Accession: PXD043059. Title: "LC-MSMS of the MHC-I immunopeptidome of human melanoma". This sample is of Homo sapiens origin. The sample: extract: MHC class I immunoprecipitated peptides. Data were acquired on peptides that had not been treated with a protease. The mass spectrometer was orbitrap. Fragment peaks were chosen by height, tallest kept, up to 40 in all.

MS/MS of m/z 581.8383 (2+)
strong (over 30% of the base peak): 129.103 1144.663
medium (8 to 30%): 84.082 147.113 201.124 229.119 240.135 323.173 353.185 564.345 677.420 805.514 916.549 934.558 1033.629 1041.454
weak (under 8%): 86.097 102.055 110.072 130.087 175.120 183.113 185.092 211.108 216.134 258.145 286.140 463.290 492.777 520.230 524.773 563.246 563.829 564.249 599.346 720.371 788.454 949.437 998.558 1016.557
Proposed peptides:
1. EVEKITTSKK, probability 0.99
Calculated mass: 1161.6605 Da | Precursor error: +1.3 ppm | Matched intensity: 51% | From protein: ATP-citrate synthase (ACLY, P53396) | Residues: 1009-1018 | Organism: Homo sapiens | Precursor neutral mass: 1161.662 Da | Residues the ladder does not order: T7-K9
Peak labels:
* 84.082 = imm. K-NH3
* 86.097 = imm. L/I
* 102.055 = a1
* 129.103 = y1-H2O
* 130.087 = y1-NH3
* 147.113 = y1
* 201.124 = a2
* 211.108 = b2-H2O
* 216.134 = SK internal
* 229.119 = b2
* 240.135 = EK-H2O internal
* 258.145 = EK internal
* 463.290 = y4
* 599.346 = b5
* 677.420 = y6
* 805.514 = y7
* 916.549 = y8-H2O
* 934.558 = y8
* 998.558 = b9-H2O
* 1016.557 = b9
* 1033.629 = y9